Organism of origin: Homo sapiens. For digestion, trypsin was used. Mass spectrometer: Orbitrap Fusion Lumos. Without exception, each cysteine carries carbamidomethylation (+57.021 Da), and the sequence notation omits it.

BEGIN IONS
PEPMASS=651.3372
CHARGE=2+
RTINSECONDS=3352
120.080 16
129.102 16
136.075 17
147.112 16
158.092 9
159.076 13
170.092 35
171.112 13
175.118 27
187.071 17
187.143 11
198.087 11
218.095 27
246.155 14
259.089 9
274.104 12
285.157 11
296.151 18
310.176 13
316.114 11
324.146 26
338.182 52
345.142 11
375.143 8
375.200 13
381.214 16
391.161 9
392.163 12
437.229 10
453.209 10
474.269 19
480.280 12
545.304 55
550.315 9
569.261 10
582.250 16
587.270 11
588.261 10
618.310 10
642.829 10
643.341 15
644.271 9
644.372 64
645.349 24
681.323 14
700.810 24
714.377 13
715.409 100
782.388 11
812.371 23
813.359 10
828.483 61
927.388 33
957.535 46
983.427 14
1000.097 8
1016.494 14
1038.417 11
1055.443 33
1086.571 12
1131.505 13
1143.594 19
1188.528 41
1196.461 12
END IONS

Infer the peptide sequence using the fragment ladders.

Precursor (2+) at m/z 651.3372: neutral mass 1300.660 Da.

The y series goes from the C-terminus, and its starting value is water plus a proton (19.018):
y1 175.118: +156.100 = R
y3 375.200: +200.082 = maybe A + E; order not shown
y4 474.269: +99.069 = V
y5 545.304: +71.035 = A
y6 644.372: +99.068 = V
y7 715.409: +71.037 = A
y8 828.483: +113.074 = L/I
y9 957.535: +129.052 = E
y10 1086.571: +129.036 = E
y11 1143.594: +57.023 = G
The last y ion falls 158.07 short of MH+, which corresponds to maybe A + S, or G + T; order not shown

Start at 1.007 (a proton) and follow the b series from the N-terminus:
b2 159.076: +158.069 = maybe A + S, or G + T; order not shown
b(n) 345.142: +186.066 = maybe W, or A + D, or E + G; order not shown
b(n) 587.270: +242.128 = maybe E + L/I, or K + N; order not shown

What the steps support is [gap 158.069]GEELAVAV[gap 200.082]R; they leave the rest open. L stands for leucine or isoleucine, which have the same mass.

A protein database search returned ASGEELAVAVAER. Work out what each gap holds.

Gap 158.069 -> AS (158.069)
Gap 200.082 -> AE (200.080)
Whole peptide: calculated 1300.662 Da, measured 1300.660.

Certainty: 99%
Identified fragments: y1 175.118 | y3 375.200 | y4 474.269 | y5 545.304 | y6 644.372 | y7 715.409 | y8 828.483 | y9 957.535 | y10 1086.571 | y11 1143.594 | b2 159.076 | b4 345.142 | b6 587.270 | y1-NH3 158.092 | b3-H2O 198.087 | b6-H2O 569.261 | prec-NH3^2 642.829 | internal SGE 274.104 | internal GEE 316.114